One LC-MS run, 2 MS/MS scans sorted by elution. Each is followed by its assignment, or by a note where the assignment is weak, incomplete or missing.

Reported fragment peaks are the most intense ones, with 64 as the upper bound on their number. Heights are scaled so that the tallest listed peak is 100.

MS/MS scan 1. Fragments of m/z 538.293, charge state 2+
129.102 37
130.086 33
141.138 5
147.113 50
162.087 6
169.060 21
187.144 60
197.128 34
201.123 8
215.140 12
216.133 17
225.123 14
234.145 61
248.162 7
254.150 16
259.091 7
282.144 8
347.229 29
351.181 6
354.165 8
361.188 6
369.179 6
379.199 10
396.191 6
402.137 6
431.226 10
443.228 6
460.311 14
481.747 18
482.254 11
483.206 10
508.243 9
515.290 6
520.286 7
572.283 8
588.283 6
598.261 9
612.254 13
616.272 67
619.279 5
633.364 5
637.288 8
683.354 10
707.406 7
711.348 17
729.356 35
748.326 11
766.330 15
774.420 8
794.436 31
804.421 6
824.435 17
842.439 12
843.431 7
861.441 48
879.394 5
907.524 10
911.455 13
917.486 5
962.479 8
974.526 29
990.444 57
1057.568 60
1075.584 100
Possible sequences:
- TGNNQTLISK (0.50)
- another sequence or form (0.50)
Neutral mass: 1074.571 Da
Ion assignments:
ion	m/z
y1-H2O	129.10
y1-NH3	130.09
y1	147.11
y2-H2O	216.13
y2	234.15
y3	347.23
y4	460.31
b6-H2O	598.26
b6	616.27
b7-H2O	711.35
b7	729.36
b8	842.44
b9-H2O	911.46
y9	974.53

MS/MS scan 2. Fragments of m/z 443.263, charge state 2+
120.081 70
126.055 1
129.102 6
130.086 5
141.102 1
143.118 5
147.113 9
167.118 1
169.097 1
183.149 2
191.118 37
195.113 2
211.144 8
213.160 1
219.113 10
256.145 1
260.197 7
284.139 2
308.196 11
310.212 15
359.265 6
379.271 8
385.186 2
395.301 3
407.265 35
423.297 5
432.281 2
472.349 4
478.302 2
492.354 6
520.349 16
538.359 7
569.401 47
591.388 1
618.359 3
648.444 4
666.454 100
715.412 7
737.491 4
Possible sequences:
- GLPWTLAK (0.80)
- another sequence or form (0.20)
Neutral mass: 884.511 Da
Ion assignments:
ion	m/z
y1-H2O	129.10
y1-NH3	130.09
a2	143.12
y1	147.11
y4	432.28
y5	618.36
y6	715.41

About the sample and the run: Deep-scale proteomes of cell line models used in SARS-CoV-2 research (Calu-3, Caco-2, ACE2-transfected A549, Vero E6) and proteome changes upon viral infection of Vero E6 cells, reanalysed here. The digestion used trypsin. MS/MS acquired on Orbitrap Fusion Lumos.